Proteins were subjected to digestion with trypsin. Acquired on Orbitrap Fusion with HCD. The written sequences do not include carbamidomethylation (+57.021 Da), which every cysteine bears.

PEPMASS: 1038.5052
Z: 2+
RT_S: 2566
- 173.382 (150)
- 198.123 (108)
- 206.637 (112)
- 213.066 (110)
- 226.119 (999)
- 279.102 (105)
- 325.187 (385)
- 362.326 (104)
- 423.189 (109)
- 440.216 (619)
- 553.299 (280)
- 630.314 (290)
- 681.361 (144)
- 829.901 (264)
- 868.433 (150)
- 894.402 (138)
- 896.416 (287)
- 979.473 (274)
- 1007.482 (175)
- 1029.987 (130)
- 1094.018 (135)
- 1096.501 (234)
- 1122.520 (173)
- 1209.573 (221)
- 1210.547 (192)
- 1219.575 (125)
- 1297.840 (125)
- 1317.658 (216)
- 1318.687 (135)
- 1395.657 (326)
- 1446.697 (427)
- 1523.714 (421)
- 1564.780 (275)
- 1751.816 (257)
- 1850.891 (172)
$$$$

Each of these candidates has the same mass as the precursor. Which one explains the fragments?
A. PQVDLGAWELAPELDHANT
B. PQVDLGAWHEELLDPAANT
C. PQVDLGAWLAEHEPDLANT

C

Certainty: confident
Fragment annotation: b2 = 226.119 | b4 = 440.216 | b13 = 1446.697 | y14 = 1523.714 | b3 = 325.187 | y12 = 1395.657 | y6 = 630.314 | y8 = 896.416 | b5 = 553.299 | b15^2 = 829.901 | y16 = 1751.816 | y10 = 1096.501 | y11 = 1209.573 | b12 = 1317.658 | y17 = 1850.891 | b7 = 681.361 | prec-17^2 = 1029.987 | b4-17 = 423.189 | a2 = 198.123